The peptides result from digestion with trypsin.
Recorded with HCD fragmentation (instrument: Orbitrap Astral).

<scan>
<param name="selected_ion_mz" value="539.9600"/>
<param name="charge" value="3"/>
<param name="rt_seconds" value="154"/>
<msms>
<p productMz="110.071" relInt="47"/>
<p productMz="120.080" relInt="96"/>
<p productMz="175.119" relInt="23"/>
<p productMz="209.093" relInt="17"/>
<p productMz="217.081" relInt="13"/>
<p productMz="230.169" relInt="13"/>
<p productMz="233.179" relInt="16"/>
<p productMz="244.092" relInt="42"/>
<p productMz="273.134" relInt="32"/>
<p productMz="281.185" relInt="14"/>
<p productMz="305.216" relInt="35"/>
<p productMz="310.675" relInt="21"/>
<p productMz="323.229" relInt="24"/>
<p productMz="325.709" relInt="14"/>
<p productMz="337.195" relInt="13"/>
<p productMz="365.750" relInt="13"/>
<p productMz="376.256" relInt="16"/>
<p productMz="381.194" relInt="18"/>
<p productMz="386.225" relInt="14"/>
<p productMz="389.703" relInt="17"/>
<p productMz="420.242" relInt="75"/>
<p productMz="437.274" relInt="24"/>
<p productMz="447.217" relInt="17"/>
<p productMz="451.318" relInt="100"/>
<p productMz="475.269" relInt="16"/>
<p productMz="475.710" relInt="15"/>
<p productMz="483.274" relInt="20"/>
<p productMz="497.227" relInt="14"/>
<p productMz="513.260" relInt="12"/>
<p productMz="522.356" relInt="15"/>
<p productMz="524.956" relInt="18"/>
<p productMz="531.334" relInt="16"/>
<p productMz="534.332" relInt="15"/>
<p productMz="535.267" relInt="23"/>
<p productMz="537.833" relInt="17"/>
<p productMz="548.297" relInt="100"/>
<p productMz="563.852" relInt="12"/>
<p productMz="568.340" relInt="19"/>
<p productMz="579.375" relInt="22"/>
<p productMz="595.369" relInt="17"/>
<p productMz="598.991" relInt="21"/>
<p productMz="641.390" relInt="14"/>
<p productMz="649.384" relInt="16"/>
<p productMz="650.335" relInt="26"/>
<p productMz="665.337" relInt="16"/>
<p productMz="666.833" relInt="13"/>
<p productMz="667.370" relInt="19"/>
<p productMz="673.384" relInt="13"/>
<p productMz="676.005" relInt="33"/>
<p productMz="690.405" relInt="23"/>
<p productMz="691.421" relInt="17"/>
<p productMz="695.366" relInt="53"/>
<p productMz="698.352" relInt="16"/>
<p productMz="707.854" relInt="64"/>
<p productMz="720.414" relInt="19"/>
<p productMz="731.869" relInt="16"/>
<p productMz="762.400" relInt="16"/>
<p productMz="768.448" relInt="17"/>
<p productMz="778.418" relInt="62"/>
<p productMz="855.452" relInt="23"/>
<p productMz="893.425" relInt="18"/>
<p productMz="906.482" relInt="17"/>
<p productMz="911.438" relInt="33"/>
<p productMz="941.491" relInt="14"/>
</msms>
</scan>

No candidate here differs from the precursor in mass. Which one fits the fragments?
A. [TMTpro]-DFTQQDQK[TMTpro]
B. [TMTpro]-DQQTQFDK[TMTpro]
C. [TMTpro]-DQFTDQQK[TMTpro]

C, that is, [TMTpro]-DQFTDQQK[TMTpro]. Matching the b and y ions to the spectrum gives 3 for A, 3 for B and 6 for C.

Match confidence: 98%
Peak labels:
b2: 548.297
y1: 451.318
Imm-F: 120.080
b1: 420.242
b3: 695.366
b5: 911.438
y3-NH3: 690.405
y2: 579.375
a3: 667.370
b5-H2O: 893.425
y5-NH3: 906.482